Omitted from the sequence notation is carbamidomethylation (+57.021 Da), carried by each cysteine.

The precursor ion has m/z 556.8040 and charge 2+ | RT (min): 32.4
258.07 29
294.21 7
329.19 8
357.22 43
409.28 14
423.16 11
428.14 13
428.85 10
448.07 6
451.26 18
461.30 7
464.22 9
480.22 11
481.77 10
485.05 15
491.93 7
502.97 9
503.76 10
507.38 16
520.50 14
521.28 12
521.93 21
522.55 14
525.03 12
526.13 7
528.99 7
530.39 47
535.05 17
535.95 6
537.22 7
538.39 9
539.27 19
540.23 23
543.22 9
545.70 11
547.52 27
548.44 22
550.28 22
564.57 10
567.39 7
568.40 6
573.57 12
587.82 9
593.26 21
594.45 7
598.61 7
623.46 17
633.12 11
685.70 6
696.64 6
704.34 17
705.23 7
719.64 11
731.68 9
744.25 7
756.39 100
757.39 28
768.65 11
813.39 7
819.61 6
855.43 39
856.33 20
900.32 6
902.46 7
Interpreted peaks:
| m/z | ion |
|---|---|
| 258.07 | b3 |
| 294.21 | y2 |
| 329.19 | a4 |
| 357.22 | b4 |
| 409.28 | y3 |
| 480.22 | y4 |
| 593.26 | y5 |
| 594.45 | y5+i |
| 704.34 | b7 |
| 705.23 | b7+i |
| 756.39 | y6 |
| 757.39 | y6+i |
| 855.43 | y7 |
| 856.33 | y7+i |
ID: SGLVYLADFK (99%)
Mods: none; Calculated mass: 1111.5914 Da; Precursor mass error: +1.9 ppm; Intensity explained: 37%; Backbone bonds with an ion: 6 of 9; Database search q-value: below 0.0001; Organism: Eubacterium limosum; Residues the ladder does not order: S1-L3, F9-K10

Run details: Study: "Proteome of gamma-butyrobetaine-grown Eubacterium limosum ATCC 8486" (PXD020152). The sample was sourced from Eubacterium limosum. Recorded for this sample: strain: ATCC 8486; genome: CP019962.1; material: cells; treatment: gamma-butyrobetaine as growth substrate; dose: 50 mM; medium: defined anaerobic low salt medium. The sample was digested using trypsin. The instrument used was Orbitrap Fusion. Fragment m/z values are accurate only to about 0.5.